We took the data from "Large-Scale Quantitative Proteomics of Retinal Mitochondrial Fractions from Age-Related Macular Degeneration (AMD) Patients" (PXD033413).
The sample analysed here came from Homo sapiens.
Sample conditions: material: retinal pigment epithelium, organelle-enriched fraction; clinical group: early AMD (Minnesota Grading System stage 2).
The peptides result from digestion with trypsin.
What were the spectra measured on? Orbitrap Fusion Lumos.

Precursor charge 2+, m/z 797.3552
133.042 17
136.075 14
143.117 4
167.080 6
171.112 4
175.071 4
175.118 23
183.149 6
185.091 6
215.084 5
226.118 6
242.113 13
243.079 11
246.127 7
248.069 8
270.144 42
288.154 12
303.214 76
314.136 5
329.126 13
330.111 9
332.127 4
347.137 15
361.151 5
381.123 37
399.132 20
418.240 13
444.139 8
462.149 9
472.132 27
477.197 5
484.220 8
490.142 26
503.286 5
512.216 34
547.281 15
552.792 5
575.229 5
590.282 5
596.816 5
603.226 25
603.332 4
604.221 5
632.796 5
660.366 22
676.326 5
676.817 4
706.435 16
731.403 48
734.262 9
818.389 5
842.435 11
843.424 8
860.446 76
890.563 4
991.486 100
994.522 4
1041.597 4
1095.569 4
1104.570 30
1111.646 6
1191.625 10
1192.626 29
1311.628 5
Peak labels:
- y1 +R, 175.12
- y2 +K, 303.21
- y3 +D, 418.24
- y4 +E, 547.28
- y5 +L, 660.37
- y6 +A, 731.40
- y7 +E, 860.45
- y8 +M, 991.49
- y9 +L, 1104.57
- y9^2, 552.79
- y11^2 +SC(+57.02), 676.33
- b2 +(-17.03)-QM, 243.08
- b3 +S, 330.11
- b4 +C(+57.02), 490.14
- b5 +L, 603.23
- b6 +M, 734.26
- y7-18, 842.44
- y7-17, 843.42
- b4-18, 472.13
- a2, 215.08
- a4, 462.15
- a5, 575.23
- int(SC(+57.02)), 248.07
- int(MEA), 332.13
- int(SC(+57.02)L), 361.15
- imm(C(cam)), 133.04
Rank 1: (-17.03)-QMSC(+57.02)LMEALEDKR
Estimated probability: 99%
Protein: Golgi apparatus protein 1 (GLG1, Q92896); Residues: 1089-1101; Observed mass: 1592.696 Da